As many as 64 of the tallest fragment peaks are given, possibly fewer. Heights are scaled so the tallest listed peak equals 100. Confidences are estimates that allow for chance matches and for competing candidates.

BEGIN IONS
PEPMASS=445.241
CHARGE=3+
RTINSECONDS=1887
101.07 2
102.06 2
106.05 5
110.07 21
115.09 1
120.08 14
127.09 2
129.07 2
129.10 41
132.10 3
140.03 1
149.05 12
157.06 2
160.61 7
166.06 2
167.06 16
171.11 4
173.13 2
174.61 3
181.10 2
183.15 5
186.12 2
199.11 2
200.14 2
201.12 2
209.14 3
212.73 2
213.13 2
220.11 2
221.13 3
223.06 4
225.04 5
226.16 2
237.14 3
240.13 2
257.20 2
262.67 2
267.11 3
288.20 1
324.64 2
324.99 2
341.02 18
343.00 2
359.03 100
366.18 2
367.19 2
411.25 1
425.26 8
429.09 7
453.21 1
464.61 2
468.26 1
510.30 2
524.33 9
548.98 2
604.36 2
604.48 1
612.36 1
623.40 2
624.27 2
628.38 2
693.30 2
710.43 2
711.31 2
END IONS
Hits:
* HEVSNGSVVHRL, 99%
Modifications: none | Matched intensity: 17% | Cleavages seen: 9 of 11 | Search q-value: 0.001 | Source protein: Zinc finger MYM-type protein 3 (ZMYM3, Q14202) | Species: Homo sapiens | Precursor neutral mass: 1332.701 Da
Matched peaks: y1 132.10, y2 288.20, y3 425.26, y3++ 213.13, y4 524.33, y4++ 262.67, y5 623.40, y6 710.43, b2 267.11, b3 366.18, b4 453.21, b6 624.27, b7 711.31, b7-H2O 693.30, imm E 102.06, imm H 110.07

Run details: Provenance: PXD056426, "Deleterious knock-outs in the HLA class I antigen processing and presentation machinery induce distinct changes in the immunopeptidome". The material is from Homo sapiens. Experimental condition: strain: HAP1; material: cultured cells; extract: HLA class I immunopeptides (W6/32 immunoprecipitation). No protease was added before measurement. Measured on Q Exactive HF (HCD).